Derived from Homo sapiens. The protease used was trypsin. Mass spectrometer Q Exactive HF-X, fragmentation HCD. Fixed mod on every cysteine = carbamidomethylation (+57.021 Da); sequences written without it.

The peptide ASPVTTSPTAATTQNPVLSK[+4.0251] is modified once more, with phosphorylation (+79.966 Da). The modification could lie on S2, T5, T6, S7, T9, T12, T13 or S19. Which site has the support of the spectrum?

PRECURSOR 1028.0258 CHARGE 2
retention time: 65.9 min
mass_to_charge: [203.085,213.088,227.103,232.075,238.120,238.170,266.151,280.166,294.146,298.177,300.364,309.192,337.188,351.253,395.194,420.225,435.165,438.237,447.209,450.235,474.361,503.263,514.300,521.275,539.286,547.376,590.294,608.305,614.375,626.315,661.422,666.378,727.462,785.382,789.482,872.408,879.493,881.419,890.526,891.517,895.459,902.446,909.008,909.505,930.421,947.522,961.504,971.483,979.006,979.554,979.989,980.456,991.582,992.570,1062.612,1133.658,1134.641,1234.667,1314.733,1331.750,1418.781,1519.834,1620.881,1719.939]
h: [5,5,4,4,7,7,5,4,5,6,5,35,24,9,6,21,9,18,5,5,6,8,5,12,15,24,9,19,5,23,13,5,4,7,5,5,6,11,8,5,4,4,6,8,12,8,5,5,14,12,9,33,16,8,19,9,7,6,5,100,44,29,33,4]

Judged by b4+ at 435.165, y18++ at 909.008 and y16+ at 1620.881, the fit is to S2 and not to T5. The modification must be on S2, not on T6, to fit b4+ at 435.165, y15+ at 1519.834 and y16+ at 1620.881. Checked against y14+ at 1418.781, y15+ at 1519.834 and y16+ at 1620.881: S2 fits, no fit for S7. The site of modification is S2; the peptide is AS[+79.9663]PVTTSPTAATTQNPVLSK[+4.0251].

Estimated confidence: very high, 99%
Ion assignments:
1331.750	y13+
1418.781	y14+
1620.881	y16+
1519.834	y15+
547.376	y5+
337.188	b4-H3PO4+
626.315	b7-H3PO4+
1062.612	y10+
438.237	b5-H3PO4+
991.582	y9+
539.286	b6-H3PO4+
661.422	y6+
1133.658	y11+
351.253	y3+
435.165	b4+
890.526	y8+
909.505	y18++ M+1
238.170	y2+
238.120	b3-H3PO4+
298.177	int(PVT)
909.008	y18++
666.378	y13++
1314.733	y13-NH3+
789.482	y7+
1719.939	y17+
895.459	b10-H3PO4+
280.166	int(PVT-H2O)